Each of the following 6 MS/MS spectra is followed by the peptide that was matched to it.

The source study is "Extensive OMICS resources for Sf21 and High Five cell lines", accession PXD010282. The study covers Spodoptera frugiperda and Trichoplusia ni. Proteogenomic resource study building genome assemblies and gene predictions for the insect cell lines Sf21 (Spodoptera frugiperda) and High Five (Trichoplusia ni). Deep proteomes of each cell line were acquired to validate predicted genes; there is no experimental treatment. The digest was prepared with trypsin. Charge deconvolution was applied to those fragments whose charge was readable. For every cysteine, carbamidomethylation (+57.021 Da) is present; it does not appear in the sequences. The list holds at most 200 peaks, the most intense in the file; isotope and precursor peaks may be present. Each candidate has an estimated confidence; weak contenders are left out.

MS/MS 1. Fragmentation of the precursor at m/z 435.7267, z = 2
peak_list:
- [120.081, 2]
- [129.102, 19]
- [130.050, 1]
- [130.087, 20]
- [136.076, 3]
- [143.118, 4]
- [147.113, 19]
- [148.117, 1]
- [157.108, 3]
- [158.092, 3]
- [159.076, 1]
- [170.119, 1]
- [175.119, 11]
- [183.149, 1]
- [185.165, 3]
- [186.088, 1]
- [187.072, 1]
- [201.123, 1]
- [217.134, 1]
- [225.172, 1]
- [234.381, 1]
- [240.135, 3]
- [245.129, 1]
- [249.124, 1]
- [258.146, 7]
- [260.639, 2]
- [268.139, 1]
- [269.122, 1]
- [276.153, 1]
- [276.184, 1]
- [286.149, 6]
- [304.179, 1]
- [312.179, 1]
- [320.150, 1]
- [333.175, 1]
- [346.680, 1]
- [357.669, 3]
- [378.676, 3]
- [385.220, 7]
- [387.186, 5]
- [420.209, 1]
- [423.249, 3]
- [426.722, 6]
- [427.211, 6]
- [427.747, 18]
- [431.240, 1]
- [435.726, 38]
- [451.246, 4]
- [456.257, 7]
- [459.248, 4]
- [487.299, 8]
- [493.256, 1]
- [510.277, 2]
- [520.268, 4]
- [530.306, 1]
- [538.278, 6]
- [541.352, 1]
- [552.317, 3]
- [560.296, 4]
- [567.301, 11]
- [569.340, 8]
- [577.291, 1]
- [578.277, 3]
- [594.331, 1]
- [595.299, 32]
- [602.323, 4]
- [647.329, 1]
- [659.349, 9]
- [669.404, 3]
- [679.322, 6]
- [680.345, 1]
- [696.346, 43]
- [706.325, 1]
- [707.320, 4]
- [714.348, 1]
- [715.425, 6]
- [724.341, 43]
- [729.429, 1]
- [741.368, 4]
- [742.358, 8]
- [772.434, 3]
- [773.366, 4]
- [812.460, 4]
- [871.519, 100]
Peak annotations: 120.081: Imm-F; 129.102: y1-H2O+; 130.087: y1-NH3+; 147.113: y1+; 148.117: y1+ M+1; 159.076: int GE-CO; 187.072: int GE; 258.146: y2-H2O+; 260.639: b4-H2O++; 276.153: y2+; 276.184: a2+; 304.179: b2+; 333.175: y3+; 420.209: y4+; 423.249: a3+; 426.722: p-H2O++; 427.211: p-NH3++; 435.726: p++; 451.246: b3+; 520.268: b4-H2O+; 538.278: b4+; 567.301: a5+; 577.291: b5-H2O+; 578.277: b5-NH3+; 595.299: b5+; 696.346: a6+; 706.325: b6-H2O+; 707.320: b6-NH3+; 714.348: y6+; 724.341: b6+
Plausible peptides: {"RFFSGEK": "99%"}
Share of listed intensity explained: 50%
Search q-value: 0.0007

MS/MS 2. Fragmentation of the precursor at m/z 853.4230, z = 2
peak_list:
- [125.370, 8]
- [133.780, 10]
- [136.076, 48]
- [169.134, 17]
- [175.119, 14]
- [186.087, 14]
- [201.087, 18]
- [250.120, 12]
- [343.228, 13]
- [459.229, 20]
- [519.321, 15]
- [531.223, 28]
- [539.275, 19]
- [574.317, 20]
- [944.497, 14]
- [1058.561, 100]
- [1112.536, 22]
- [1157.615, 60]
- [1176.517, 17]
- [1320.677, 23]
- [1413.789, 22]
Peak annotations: 136.076: Imm-Y; 186.087: int AN; 201.087: b2+; 531.223: b5-H2O+; 574.317: y5+; 944.497: y8+; 1157.615: y10+; 1320.677: y11+
Plausible peptides: {"EAANYVNQEIENALK": "90%"}
Share of listed intensity explained: 44%
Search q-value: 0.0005

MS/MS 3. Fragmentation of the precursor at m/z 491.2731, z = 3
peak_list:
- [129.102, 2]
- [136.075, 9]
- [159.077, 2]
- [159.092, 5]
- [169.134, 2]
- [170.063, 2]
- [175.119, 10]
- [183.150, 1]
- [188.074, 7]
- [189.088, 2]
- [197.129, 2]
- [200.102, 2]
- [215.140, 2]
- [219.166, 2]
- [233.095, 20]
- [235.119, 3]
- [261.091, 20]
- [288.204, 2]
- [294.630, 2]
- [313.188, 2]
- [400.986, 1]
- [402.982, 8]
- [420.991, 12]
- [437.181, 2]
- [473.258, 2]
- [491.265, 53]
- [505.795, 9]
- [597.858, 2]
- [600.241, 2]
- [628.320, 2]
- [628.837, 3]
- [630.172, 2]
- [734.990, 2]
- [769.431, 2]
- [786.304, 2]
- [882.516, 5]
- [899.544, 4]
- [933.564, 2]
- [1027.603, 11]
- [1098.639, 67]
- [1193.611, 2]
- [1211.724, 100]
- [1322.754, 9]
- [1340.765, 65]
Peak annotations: 175.119: y1+; 200.102: int AQ; 233.095: a2+; 261.091: b2+; 313.188: int IAQ; 505.795: y8-NH3++; 597.858: y10-NH3++; 769.431: y6-NH3+; 882.516: y7-NH3+; 899.544: y7+; 1027.603: y8+; 1098.639: y9+; 1211.724: y10+; 1322.754: y11-H2O+; 1340.765: y11+
Plausible peptides: {"MEIAQLNEVLRR": "99%"}
Share of listed intensity explained: 70%
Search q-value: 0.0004

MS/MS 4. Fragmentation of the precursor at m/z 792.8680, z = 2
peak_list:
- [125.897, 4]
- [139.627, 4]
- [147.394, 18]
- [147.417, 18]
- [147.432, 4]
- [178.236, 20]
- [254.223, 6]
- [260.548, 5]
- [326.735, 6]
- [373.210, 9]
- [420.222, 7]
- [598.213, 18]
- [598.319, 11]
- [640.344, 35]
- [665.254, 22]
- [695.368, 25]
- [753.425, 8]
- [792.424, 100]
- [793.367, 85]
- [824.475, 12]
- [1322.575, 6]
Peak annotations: 598.213: b5+; 640.344: y5+; 753.425: y6+; 824.475: y7+
Plausible peptides: {"[-17.0265]-QQQDDYAISSYKR": "90%"}
Share of listed intensity explained: 17%
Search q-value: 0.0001

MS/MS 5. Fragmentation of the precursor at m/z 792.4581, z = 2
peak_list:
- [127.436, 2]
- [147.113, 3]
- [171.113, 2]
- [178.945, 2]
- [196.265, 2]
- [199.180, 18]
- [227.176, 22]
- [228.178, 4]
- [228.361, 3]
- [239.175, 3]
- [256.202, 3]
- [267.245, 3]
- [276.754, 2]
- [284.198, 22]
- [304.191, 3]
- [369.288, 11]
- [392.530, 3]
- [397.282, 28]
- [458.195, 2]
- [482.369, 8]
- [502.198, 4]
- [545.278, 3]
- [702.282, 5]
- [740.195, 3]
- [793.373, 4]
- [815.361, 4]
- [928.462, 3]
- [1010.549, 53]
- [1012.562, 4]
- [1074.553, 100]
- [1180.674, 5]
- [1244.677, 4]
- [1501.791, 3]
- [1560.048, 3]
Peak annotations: 147.113: y1+; 171.113: int LG; 199.180: a2+; 227.176: b2+; 228.178: b2+ M+1; 284.198: int LLG; 369.288: a4+; 397.282: b4+; 502.198: int PM[+15.9949]QE; 702.282: int PM[+15.9949]QEAE; 1010.549: y9-CH4SO+; 1074.553: y9+
Plausible peptides: {"LLLGIPM[+15.9949]QEAEILK": "90%"}
Share of listed intensity explained: 79%
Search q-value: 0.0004

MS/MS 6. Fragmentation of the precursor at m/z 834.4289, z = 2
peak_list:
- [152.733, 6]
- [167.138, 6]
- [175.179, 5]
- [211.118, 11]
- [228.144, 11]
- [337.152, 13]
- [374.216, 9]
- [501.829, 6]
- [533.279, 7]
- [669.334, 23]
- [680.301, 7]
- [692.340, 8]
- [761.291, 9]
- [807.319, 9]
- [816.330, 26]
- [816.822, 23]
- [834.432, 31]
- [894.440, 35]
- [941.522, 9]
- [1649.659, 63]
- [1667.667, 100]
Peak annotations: 337.152: b3+; 533.279: b5+; 669.334: y6+; 834.432: p++; 894.440: y8+
Plausible peptides: {"[-17.0265]-QPQPVQLPQPSHNSK": "90%"}
Share of listed intensity explained: 26%
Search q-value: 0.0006